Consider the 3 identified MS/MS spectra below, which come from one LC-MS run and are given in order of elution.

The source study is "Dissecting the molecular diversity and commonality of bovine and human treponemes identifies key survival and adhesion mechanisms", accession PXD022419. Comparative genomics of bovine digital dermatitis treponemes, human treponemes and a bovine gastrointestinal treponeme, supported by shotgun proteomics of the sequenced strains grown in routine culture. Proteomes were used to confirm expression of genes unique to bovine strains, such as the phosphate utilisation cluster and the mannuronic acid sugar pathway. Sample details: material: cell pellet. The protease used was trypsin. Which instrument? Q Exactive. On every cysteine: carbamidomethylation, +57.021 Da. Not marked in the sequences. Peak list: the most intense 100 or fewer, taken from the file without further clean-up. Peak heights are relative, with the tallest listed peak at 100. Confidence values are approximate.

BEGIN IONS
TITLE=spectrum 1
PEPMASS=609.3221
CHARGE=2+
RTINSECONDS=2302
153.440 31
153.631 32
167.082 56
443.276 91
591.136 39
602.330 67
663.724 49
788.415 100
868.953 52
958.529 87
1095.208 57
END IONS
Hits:
1. QMAVSVIGQER (0.90)
Peak assignments:
y_7 788.42
y_9 958.53
y_5 602.33

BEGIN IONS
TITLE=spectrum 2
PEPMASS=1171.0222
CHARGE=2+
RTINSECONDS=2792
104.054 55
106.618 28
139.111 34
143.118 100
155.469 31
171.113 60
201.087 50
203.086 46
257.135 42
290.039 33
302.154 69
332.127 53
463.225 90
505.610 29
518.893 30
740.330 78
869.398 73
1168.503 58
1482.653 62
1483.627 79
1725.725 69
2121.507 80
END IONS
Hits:
1. AVMAENSGVNAENWQNYSGGSR (0.90)
Peak assignments:
a_2 143.12
y_5 463.23
y_7 740.33
b_3 302.15
y_16 1725.73
y_13 1482.65
b_2 171.11
y_10 1168.50
Imm-M 104.05
int. MAE 332.13
int. AE 201.09
int. MA 203.09

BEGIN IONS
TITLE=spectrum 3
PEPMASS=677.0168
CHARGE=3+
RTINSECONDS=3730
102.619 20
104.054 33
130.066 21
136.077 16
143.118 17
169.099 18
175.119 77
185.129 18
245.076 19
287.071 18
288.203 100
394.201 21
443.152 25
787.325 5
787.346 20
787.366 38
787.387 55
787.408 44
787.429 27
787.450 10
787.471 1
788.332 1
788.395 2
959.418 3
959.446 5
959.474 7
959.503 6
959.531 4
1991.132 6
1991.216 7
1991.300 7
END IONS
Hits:
1. LAEDIAGGLMVTAPAESDLR (0.90)
Peak assignments:
y_2 288.20
y_1 175.12
y_7 787.39
Imm-M 104.05
y_7^2 394.20
int. ED 245.08
int. AP 169.10
b_2 185.13
y_9 959.47